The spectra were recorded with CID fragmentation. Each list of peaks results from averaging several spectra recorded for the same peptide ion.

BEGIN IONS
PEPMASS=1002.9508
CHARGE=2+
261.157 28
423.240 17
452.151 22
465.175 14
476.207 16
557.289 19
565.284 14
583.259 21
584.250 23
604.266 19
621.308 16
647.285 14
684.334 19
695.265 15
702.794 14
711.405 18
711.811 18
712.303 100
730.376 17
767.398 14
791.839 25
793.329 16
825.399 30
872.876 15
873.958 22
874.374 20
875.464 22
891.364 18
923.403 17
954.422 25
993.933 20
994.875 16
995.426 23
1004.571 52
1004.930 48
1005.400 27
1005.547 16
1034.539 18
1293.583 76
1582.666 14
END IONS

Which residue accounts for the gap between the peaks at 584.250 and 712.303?
The residue matching the gap of 128.053 is glutamine (Q), residue mass 128.059.

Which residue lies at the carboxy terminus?
R, arginine.

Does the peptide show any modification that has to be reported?
Yes, the peptide has carbamidomethylation on C4 and carbamidomethylation on C12.

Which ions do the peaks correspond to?
423.240 -> y3 +FTR, 583.259 -> y4 +C(cam), 825.399 -> y6 +EL, 954.422 -> y7 +E, 1293.583 -> y10 +PNQ, 647.285 -> y10++, 872.876 -> y13++ +YC(cam)Q, 261.157 -> b2 +LF, 584.250 -> b4 +YC(cam), 712.303 -> b5 +Q, 923.403 -> b7 +PN, 1582.666 -> b12, 702.794 -> y11-NH3++, 695.265 -> b5-NH3, 993.933 -> prec-H2O++, 452.151 -> YC(cam)Q internal

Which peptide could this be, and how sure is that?
1. LFYC(cam)QPNQEELC(cam)FTR (prob. 99%)

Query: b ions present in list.
b2, b4, b5, b7 and b12.

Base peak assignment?
Ion: b5. m/z: 712.303. Corresponds to the first 5 residues (LFYCQ), charge 1+.